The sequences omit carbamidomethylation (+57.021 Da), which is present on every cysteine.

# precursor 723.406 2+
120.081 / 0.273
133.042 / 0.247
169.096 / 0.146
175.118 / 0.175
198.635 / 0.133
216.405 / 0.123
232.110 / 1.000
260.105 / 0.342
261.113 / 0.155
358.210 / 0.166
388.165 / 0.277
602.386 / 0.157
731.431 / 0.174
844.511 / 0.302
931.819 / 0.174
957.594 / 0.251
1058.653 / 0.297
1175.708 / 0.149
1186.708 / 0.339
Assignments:
602.386  y5+
731.431  y6+ +E
844.511  y7+ +L
957.594  y8+ +L
1058.653  y9+ +T
1186.708  y10+ +Q
260.105  b2+ +CV
388.165  b3+ +Q
358.210  y3-H2O+
133.042  a1+
232.110  a2+
Top candidate: CVQTLLELIQTK (very high)
Mods: only the fixed ones; Cleavages seen: 6 of 11; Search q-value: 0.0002; Protein match: AP complex subunit beta (apb-1, Q9N4F3); Position in protein: 388-399; Species: Caenorhabditis elegans; Observed mass: 1444.797 Da

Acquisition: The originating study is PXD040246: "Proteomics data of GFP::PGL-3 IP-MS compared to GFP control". The origin of the sample is Caenorhabditis elegans. Sample details: material: embryos; treatment: heat stress (26 °C); extract: GFP-Trap immunoprecipitation. Protease for the digest: trypsin. The fragmentation method was HCD, and the measurements were made on Orbitrap Exploris 480.